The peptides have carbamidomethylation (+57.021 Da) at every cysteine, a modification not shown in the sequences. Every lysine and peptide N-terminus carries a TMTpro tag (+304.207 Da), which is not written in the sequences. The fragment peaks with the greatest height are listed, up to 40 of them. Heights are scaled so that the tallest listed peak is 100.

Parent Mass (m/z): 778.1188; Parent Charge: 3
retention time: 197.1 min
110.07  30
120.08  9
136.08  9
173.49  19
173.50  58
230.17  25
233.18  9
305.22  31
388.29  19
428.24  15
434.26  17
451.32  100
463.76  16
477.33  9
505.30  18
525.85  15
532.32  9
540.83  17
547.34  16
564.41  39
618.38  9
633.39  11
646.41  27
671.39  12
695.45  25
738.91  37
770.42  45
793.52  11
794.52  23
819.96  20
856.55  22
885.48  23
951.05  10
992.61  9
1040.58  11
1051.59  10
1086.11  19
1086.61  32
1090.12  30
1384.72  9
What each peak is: Imm-H 110.07, whole tag 305.22, y1 451.32, b7^2 540.83, b2 547.34, y2 564.41, b3 646.41, y10^2 738.91, y4 793.52, b5 856.55, y6 992.61
Proposed peptides: {"IEVPLHSLM(+15.99)AQTQLK": "very likely"}
Modified residues: oxidation on M9; Molecular formula: C92[13C]14H180N22[15N]4O29S; Monoisotopic mass: 2331.3481 Da; Mass error: -5.8 ppm; Share of listed intensity explained: 39%; Bonds covered: 8 of 14; Organism: Mus musculus; Neutral mass: 2331.335 Da; Residues the ladder does not order: I1-E2, P4-L5, H6-S7, L8-M9, A10-Q11, T12-Q13
Probable co-eluting peptide: EALKNEMDVMIK, 3+, precursor 778.45. Ions: b2 505.30, b3 618.38, y3 695.45, y4 794.52, y6 1040.58

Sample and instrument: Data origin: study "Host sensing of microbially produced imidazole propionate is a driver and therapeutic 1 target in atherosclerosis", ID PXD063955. Material from Mus musculus was analysed. Digestion enzyme: trypsin. Fragmentation was carried out by HCD, with Orbitrap Fusion as the instrument.